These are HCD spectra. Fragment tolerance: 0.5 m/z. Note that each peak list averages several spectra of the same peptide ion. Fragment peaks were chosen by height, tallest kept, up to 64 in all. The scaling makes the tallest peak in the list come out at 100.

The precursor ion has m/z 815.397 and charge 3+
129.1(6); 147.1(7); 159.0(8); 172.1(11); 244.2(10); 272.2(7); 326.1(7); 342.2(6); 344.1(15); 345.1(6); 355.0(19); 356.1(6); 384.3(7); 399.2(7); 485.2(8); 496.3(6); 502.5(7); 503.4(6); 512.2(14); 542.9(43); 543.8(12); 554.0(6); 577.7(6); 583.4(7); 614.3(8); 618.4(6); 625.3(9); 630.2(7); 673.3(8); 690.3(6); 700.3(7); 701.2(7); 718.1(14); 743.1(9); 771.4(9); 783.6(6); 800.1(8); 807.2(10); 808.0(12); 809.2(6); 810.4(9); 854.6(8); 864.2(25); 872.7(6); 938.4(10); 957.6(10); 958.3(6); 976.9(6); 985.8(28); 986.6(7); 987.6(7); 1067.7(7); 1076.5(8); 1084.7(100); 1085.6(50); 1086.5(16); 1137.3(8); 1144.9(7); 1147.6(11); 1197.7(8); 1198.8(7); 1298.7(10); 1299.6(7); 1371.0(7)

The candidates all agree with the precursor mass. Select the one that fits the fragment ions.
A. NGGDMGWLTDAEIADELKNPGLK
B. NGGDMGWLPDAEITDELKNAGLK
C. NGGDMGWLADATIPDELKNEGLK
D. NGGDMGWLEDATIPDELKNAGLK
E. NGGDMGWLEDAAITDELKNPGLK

D, peptide NGGDMGWLEDATIPDELKNAGLK. Matching b and y ions: 12 for A, 15 for B, 10 for C, 18 for D and 12 for E.

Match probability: 99%
Marked peaks: y1+ (147.1) | y5+ (502.5) | y6+ (630.2) | y8+ (872.7) | y10+ (1084.7) | y10++ (542.9) | y11+ (1197.7) | y12+ (1298.7) | y14++ (743.1) | y15++ (807.2) | y16++ (864.2) | y18++ (985.8) | y21++ (1137.3) | b2+ (172.1) | b4+ (344.1) | b7+ (718.1) | y1-H2O+ (129.1) | y8-H2O+ (854.6) | b4-H2O+ (326.1) | b7-H2O+ (700.3) | a7+ (690.3) | W immonium (159.0) | y10+ iso1 (1085.6) | y11+ iso1 (1198.8) | y12+ iso1 (1299.6)